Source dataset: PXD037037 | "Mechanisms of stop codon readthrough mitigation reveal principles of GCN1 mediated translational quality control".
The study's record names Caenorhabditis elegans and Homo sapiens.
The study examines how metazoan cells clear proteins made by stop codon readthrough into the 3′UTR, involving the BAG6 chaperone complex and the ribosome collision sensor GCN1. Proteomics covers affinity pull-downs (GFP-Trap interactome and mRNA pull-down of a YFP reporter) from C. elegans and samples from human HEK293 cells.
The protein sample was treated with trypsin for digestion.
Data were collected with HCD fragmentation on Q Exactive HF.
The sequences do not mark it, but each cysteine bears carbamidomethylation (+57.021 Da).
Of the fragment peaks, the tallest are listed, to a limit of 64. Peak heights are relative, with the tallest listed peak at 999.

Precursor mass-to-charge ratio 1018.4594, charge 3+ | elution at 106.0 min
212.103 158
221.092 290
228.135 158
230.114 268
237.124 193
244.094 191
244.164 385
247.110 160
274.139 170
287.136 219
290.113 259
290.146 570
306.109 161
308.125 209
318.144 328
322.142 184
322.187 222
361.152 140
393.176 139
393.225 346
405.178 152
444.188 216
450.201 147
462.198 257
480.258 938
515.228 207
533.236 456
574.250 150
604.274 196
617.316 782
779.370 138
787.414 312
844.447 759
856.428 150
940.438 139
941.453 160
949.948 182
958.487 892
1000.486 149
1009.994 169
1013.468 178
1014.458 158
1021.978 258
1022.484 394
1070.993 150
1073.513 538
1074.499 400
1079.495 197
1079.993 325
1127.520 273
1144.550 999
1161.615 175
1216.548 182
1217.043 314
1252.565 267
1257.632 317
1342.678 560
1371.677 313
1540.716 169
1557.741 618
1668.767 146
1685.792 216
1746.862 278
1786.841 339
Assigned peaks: int. TQ-H2O (212.103), int. YG (221.092), int. NI (228.135), int. TQ (230.114), int. EN (244.094), int. TQG (287.136), int. YGS-H2O (290.113), int. YGS (308.125), b3-H2O+ (318.144), int. TYG (322.142), y2+ (322.187), b4+ (393.176), y3+ (393.225), b5-H2O+ (462.198), y4+ (480.258), b6-H2O+ (533.236), b7-H2O+ (604.274), y5+ (617.316), y15++ (779.370), y7+ (787.414), y8+ (844.447), y9-NH3+ (941.453), y9+ (958.487), y20-H2O++ (1013.468), y20++ (1022.484), y21-H2O++ (1070.993), y10+ (1073.513), y21++ (1079.993), y11-NH3+ (1127.520), y11+ (1144.550), y23++ (1216.548), y23++ 13C (1217.043), y12+ (1257.632), y13+ (1371.677), y15-NH3+ (1540.716), y15+ (1557.741), y16-NH3+ (1668.767), y16+ (1685.792), y17+ (1786.841)
Plausible peptides: {"ATYGSAACIDGAQ(+0.98)TQGENIADNGGIHSAFR": "85%"}
Molecular formula: C126H193N39O48S; Error: -0.6 ppm; Explained intensity: 70%; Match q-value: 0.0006; Observed mass: 3052.356 Da